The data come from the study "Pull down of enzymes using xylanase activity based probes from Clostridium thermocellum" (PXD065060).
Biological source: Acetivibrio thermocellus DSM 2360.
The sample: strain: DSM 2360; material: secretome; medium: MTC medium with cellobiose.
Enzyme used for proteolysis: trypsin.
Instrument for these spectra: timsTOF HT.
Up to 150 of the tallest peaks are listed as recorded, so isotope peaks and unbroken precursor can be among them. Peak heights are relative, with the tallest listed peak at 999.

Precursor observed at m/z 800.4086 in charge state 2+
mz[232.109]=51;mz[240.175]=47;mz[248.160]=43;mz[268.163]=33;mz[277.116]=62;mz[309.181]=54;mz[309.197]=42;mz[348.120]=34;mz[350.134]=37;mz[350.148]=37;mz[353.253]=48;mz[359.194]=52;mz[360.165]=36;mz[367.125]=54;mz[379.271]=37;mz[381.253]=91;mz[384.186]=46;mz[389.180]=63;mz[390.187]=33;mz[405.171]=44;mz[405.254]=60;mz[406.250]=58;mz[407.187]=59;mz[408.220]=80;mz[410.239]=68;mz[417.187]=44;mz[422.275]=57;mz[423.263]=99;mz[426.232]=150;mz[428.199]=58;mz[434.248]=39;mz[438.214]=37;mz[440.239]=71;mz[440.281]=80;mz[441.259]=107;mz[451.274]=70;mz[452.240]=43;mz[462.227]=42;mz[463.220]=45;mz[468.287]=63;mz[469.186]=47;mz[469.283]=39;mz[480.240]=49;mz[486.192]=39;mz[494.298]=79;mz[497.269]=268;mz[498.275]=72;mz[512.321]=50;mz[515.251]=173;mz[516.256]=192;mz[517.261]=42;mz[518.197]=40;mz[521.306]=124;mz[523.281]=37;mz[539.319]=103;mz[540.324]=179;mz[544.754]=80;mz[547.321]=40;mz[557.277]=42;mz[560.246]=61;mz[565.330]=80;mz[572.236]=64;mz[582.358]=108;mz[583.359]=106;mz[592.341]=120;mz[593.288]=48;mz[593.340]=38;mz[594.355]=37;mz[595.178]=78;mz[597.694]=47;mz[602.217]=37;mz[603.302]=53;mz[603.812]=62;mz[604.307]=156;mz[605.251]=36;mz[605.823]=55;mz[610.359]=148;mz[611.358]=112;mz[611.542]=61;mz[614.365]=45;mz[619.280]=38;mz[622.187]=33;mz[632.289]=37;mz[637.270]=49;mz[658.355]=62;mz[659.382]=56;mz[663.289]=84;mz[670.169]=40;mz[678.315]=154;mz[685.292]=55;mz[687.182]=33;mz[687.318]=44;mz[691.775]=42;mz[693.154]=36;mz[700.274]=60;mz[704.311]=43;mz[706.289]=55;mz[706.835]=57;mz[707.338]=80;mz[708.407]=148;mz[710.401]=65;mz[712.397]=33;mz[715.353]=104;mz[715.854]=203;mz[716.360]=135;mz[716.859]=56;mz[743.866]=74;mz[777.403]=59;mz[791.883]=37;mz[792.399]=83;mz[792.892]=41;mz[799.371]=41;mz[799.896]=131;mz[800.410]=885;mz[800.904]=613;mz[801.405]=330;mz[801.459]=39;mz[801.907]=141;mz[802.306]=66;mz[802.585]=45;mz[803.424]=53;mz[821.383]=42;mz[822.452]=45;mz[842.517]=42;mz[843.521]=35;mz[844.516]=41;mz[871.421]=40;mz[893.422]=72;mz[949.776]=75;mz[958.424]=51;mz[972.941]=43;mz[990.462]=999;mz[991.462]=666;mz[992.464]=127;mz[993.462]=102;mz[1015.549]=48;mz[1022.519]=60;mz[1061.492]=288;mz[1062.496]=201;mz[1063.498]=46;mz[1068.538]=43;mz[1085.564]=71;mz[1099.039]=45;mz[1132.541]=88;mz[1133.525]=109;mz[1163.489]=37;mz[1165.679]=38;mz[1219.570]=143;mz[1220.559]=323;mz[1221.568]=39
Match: IGPISAAPNTYPNER (confident)
Modified residues: none
Calculated mass: 1598.8053 Da
Mass error: -1.6 ppm
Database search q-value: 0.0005
Protein: Endo-1,4-beta-xylanase Z (xynZ, P10478)
Location: 192-206
Protein's organism: Acetivibrio thermocellus
Peak annotations:
m/z 240.18: a3
m/z 268.16: b3
m/z 353.25: a4
m/z 381.25: b4
m/z 384.19: internal APNT
m/z 468.29: b5
m/z 515.25: y4
m/z 521.31: b6-H2O
m/z 539.32: b6
m/z 582.36: a7
m/z 592.34: b7-H2O
m/z 593.34: b7-H2O 13C
m/z 610.36: b7
m/z 611.36: b7 13C
m/z 678.32: y5
m/z 706.84: y13-NH3(2+)
m/z 707.34: y13-NH3(2+) 13C
m/z 715.35: y13(2+)
m/z 743.87: y14(2+)
m/z 791.88: parent-NH3(2+)
m/z 800.41: parent(2+)
m/z 893.42: y7
m/z 990.46: y8
m/z 991.46: y8 13C
m/z 992.46: y8 13C2
m/z 993.46: y8 13C3
m/z 1061.49: y9
m/z 1062.50: y9 13C
m/z 1063.50: y9 13C2
m/z 1068.54: b11-NH3
m/z 1085.56: b11
m/z 1132.54: y10
m/z 1219.57: y11